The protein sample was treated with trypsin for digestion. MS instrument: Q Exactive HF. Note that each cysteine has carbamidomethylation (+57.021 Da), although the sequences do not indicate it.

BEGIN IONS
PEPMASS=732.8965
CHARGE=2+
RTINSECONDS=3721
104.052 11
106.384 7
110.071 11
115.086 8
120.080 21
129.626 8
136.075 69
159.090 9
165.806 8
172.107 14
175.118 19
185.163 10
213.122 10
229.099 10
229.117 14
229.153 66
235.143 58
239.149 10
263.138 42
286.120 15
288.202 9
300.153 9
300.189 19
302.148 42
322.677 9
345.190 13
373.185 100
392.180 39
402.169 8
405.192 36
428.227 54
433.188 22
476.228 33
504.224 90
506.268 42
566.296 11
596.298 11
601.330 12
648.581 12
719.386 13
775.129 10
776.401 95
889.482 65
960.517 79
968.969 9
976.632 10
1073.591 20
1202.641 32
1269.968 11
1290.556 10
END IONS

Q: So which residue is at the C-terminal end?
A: Arginine (R)

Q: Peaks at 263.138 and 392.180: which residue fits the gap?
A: The interval measures 129.042 and matches glutamate (E), residue mass 129.043.

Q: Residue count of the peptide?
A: 13 residues long.

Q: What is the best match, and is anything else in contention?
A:
* YVELAIGNVPSFR [very high]

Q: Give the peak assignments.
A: 175.118: y1 | 506.268: y4 | 719.386: y6 | 776.401: y7 | 889.482: y8 | 960.517: y9 | 1073.591: y10 | 1202.641: y11 | 263.138: b2 | 392.180: b3 | 235.143: a2 | 229.117: int(VE) | 120.080: Imm-F | 136.075: Imm-Y

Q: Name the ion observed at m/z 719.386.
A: m/z: 719.386 | Ion: y6 | Description: the last 6 residues (NVPSFR), charge 1+

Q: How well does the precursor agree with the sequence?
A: Taking 732.8959 as the calculated m/z, the error equals +0.8 ppm.